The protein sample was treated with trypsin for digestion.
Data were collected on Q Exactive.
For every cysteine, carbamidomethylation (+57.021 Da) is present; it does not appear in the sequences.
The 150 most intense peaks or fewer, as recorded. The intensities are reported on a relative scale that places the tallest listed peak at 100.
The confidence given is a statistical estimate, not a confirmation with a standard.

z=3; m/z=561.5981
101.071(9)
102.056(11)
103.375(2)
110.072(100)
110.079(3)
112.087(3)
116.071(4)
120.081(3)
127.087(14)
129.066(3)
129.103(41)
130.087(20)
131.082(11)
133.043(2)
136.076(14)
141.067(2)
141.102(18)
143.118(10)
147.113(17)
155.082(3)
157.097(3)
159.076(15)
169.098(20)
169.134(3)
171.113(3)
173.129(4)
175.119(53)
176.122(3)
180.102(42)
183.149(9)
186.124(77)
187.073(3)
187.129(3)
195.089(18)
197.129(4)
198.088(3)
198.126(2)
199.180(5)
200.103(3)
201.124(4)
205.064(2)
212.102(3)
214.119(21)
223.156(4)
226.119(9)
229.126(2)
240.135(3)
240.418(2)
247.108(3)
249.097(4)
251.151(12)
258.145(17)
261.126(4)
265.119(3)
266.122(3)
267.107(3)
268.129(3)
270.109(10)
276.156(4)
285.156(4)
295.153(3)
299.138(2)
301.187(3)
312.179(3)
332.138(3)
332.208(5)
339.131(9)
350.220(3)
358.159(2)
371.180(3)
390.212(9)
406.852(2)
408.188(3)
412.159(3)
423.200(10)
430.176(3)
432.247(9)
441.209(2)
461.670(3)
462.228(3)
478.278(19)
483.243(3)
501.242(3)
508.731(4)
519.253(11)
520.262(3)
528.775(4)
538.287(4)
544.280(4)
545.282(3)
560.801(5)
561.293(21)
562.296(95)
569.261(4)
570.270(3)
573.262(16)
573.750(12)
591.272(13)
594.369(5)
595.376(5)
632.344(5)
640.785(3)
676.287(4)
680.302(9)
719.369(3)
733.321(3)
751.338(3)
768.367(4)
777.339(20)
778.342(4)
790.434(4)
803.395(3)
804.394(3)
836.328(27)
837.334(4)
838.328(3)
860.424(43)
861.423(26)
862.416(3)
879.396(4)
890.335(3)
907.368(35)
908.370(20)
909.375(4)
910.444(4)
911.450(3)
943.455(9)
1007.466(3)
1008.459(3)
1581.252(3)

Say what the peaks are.
147.113: y1 +K, 276.156: y2 +E, 538.287: y4 +YV, 195.089: b2 +HG, 423.200: b4 +ID, 212.102: b4(2+), 680.302: b6 +EQ, 751.338: b7 +A, 879.396: b8 +Q, 508.731: b9(2+) +H, 129.103: y1-H2O, 130.087: y1-NH3, 258.145: y2-H2O, 332.138: b6-NH3(2+), 733.321: b7-H2O, 358.159: int. IDE, 412.159: int. HEY-H2O, 430.176: int. HEY, 101.071: imm Q, 102.056: imm E, 110.072: imm H, 136.076: imm Y

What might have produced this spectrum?
HGIDEQAQHEYVEK [99%]

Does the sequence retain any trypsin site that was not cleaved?
None.

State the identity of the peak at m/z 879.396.
For m/z 879.396, the assignment is b8: the first 8 residues (HGIDEQAQ), charge 1+.

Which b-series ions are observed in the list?
b2, b4, b6, b7, b8 and b9.

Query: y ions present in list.
y1, y2 and y4.